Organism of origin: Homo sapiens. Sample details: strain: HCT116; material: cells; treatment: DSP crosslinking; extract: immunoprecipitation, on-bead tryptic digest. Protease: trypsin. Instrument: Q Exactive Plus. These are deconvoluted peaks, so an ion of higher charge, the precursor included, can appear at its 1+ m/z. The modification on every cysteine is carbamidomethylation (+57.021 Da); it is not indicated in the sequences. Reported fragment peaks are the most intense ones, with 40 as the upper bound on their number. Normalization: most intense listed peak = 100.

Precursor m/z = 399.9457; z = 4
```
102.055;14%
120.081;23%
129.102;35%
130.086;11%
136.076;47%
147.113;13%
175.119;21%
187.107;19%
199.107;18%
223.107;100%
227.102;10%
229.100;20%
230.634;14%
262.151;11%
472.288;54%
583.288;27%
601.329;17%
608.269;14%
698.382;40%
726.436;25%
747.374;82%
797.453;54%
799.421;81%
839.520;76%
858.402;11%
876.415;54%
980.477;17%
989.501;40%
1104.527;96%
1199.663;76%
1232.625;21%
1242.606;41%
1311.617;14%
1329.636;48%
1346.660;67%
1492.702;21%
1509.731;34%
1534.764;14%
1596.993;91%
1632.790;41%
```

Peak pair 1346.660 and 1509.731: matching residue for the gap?
The step is 163.071; tyrosine (Y) has residue mass 163.063 and matches it.

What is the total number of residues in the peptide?
Peptide length = 13 residues.

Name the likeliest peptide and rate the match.
SYNKDLESAEERR
Conf.: 0.99

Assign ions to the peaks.
y1 = 175.119, y3(2+) = 230.634, y6 = 747.374, y7 = 876.415, y8 = 989.501, y9 = 1104.527, y10 = 1232.625, y11 = 1346.660, y12 = 1509.731, b5 = 608.269, y7-18 = 858.402, y11-17 = 1329.636, y12-17 = 1492.702, a2 = 223.107, imm(E) = 102.055, imm(Y) = 136.076

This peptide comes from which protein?
26S proteasome non-ATPase regulatory subunit 3 (PSMD3, O43242), residues 500 to 512.